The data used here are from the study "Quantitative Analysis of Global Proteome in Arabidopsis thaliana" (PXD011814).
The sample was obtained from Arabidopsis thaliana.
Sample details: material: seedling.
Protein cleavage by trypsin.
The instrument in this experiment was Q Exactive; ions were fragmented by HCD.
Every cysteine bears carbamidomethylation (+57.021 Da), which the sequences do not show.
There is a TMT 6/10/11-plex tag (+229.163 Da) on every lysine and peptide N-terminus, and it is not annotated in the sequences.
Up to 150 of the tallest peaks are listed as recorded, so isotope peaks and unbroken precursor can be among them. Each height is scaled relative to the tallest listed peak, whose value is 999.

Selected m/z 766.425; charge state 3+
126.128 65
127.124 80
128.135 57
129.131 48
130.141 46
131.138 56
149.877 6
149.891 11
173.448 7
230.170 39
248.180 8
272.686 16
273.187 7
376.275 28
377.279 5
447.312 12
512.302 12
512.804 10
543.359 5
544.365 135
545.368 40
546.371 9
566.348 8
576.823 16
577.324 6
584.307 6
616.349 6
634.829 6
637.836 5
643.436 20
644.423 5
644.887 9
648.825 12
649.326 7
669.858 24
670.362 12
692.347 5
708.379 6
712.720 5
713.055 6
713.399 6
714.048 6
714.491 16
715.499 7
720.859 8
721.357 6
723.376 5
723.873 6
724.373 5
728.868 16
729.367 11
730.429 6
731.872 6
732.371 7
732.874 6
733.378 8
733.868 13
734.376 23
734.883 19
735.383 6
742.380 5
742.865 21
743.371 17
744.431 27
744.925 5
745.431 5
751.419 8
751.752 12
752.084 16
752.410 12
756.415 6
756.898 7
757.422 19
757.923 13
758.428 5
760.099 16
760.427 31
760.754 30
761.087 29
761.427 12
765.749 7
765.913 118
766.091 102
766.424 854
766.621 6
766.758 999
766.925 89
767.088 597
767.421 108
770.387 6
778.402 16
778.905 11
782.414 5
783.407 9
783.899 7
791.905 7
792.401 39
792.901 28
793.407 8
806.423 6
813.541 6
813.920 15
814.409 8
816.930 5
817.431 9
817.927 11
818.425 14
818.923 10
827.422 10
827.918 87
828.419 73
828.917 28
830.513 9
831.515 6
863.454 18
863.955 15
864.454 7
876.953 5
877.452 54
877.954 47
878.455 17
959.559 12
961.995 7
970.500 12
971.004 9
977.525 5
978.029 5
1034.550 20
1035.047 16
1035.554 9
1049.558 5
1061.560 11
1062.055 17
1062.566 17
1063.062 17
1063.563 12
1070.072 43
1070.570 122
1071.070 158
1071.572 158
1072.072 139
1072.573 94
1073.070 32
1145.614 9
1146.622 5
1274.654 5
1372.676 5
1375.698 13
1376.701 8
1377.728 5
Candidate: unidentified